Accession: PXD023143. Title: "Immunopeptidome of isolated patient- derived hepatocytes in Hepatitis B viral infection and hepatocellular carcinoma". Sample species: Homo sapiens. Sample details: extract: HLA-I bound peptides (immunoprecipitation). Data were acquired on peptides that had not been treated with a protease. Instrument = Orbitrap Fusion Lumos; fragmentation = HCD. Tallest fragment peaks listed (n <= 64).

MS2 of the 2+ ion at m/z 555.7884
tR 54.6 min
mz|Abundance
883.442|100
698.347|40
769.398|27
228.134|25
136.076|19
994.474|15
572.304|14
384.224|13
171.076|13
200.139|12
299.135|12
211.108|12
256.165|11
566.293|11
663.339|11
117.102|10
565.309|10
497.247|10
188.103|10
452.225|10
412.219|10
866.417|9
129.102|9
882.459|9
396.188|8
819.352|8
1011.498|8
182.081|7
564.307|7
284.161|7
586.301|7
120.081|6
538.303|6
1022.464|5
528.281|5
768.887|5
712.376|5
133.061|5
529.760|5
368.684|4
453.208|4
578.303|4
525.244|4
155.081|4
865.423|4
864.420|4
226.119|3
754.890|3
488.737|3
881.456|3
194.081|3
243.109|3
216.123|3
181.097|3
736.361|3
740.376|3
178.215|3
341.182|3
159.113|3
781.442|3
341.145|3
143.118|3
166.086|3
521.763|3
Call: VQNGFIRNY
Confidence: almost certain, 99%
Close rivals: none close
Modified residues: none
Calculated monoisotopic mass: 1109.5618 Da
Share of listed intensity explained: 45%
From protein: Interleukin-6 receptor subunit beta (IL6ST, P40189)
Precursor neutral mass: 1109.562 Da
Matched peaks:
120.081  immonium F
136.076  immonium Y
182.081  y1
200.139  a2
211.108  b2-NH3
228.134  b2
243.109  internal QN
452.225  y3
565.309  y4
712.376  y5
769.398  y6
866.417  y7-NH3
883.442  y7
994.474  y8-NH3
1011.498  y8